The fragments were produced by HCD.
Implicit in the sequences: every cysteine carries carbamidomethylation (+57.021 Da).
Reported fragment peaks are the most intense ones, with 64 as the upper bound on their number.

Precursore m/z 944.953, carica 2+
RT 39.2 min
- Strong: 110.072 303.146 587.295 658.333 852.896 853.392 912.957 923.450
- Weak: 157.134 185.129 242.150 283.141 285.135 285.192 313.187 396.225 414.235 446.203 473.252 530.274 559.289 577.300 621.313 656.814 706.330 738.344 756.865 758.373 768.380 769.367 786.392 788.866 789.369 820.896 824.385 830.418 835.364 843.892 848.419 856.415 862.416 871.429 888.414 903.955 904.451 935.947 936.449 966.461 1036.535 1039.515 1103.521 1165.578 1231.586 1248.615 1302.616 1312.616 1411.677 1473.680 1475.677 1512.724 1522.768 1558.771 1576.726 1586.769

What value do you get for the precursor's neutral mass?
That works out to 1887.891 Da: (m/z − 1.00728) × 2.

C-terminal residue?
F (phenylalanine).

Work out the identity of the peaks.
y2 303.146
y4 473.252
y5 530.274
y6 587.295
y7 658.333
y8 786.392
y9 923.450
y10 1036.535
y11 1165.578
y12 1312.616
y12²⁺ 656.814
y13 1475.677
y13²⁺ 738.344
y14 1576.726
y14²⁺ 788.866
y15²⁺ 824.385
y16²⁺ 852.896
y17²⁺ 888.414
b2 185.129
b3 242.150
b4 313.187
b5 414.235
b6 577.300
b9 966.461
b10 1103.521
b11 1231.586
b12 1302.616
b15 1473.680
b16 1586.769
b17²⁺ 862.416
y2-H2O 285.135
y8-NH3 769.367
y12-CH4SO 1248.615
y13-CH4SO 1411.677
y14-CH4SO 1512.724
y14-CH4SO²⁺ 756.865
y16-CH4SO²⁺ 820.896
y16-H2O²⁺ 843.892
y17-CH4SO²⁺ 856.415
b5-H2O 396.225
b6-H2O 559.289
b7-H2O 706.330
b8-H2O 835.364
b16-CH4SO 1522.768
a2 157.134
a4 285.192
a16 1558.771
prec-CH4SO²⁺ 912.957
prec-H2O²⁺ 935.947
prec-NH3²⁺ 936.449
imm H 110.072
y14²⁺ 13C 789.369
y16²⁺ 13C 853.392

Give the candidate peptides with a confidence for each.
#1 LAGATYM[Oxidation]EIHQAGGGIHF (confidence 99%)

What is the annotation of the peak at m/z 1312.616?
m/z 1312.616 is y12: the last 12 residues (MEIHQAGGGIHF), charge 1+.

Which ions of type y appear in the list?
y2, y4, y5, y6, y7, y8, y9, y10, y11, y12, y13, y14, y15, y16 and y17.

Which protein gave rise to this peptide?
Probable imidazolonepropionase (AMDHD1, Q96NU7), residues 104 to 121.